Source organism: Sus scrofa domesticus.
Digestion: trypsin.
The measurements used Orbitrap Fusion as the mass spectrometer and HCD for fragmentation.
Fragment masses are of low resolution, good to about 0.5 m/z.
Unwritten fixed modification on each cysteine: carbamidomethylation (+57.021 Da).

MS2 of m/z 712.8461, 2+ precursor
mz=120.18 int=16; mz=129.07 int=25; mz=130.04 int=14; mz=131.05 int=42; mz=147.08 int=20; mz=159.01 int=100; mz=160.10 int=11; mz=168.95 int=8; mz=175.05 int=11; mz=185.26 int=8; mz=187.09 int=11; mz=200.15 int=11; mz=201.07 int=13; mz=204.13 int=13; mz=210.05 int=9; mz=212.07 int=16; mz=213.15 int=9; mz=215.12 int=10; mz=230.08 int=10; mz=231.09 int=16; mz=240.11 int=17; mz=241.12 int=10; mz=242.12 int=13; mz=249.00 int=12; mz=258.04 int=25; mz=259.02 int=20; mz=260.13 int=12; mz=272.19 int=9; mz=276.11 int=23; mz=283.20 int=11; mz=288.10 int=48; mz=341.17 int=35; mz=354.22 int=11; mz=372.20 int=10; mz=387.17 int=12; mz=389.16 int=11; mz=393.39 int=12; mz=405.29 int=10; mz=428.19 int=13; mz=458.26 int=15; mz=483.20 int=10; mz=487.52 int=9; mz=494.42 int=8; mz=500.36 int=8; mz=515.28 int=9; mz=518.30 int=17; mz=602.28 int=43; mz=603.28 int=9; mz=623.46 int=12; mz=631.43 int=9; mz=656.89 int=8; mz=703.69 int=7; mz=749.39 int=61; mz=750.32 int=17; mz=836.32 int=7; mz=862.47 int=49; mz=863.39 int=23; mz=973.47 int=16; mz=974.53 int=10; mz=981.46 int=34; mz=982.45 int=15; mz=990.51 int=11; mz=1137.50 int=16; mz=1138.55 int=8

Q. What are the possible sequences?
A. SAEFQLFSSSHGK (firm, 99%)

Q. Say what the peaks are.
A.
imm. F 120.18
y1-H2O 129.07
a2 131.05
y1 147.08
b2 159.01
y2-NH3 187.09
y2 204.13
b3 288.10
y3 341.17
y4 428.19
y5 515.28
y6 602.28
y6+i 603.28
p-H2O²⁺ 703.69
y7 749.39
y7+i 750.32
y8 862.47
y8+i 863.39
y9-NH3 973.47
y9-NH3+i 974.53
y9 990.51
y10 1137.50
y10+i 1138.55